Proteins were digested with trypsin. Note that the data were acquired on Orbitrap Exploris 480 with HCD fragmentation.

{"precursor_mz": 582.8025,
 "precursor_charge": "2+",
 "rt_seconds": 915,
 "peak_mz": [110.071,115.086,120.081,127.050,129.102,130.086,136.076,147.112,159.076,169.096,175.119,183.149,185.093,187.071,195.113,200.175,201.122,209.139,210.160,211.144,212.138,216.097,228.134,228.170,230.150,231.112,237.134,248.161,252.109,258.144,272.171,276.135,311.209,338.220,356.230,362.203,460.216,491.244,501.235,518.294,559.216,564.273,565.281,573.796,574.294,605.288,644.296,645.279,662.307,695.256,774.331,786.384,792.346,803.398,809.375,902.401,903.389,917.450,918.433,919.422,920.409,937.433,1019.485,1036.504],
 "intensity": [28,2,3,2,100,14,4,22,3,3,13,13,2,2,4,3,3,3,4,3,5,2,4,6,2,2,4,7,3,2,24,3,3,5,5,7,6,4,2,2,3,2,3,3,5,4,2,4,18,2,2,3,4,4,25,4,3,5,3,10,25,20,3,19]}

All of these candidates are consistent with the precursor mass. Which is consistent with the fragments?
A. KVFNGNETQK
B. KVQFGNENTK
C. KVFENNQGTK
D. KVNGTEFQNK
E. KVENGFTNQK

B
Ion matches (b and y): 4 for A, 13 for B, 6 for C, 4 for D and 4 for E.

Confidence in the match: 0.99
Interpreted peaks:
imm F: 120.081
y1-H2O: 129.102
y1-NH3: 130.086
y1: 147.112
a2: 200.175
b2-H2O: 210.160
b2-NH3: 211.144
int NT: 216.097
int VQ: 228.134
b2: 228.170
y2-H2O: 230.150
y2: 248.161
int QF: 276.135
b3-H2O: 338.220
b3: 356.230
y3: 362.203
y8-H2O 2+: 460.216
y4: 491.244
b9-NH3 2+: 501.235
parent-H2O 2+: 573.796
parent-NH3 2+: 574.294
y5: 605.288
y6-H2O: 644.296
y6-NH3: 645.279
y6: 662.307
b7-NH3: 786.384
y7-NH3: 792.346
b7: 803.398
y7: 809.375
b8: 917.450
y8-H2O: 919.422
y8-NH3: 920.409
y8: 937.433
y9-NH3: 1019.485
y9: 1036.504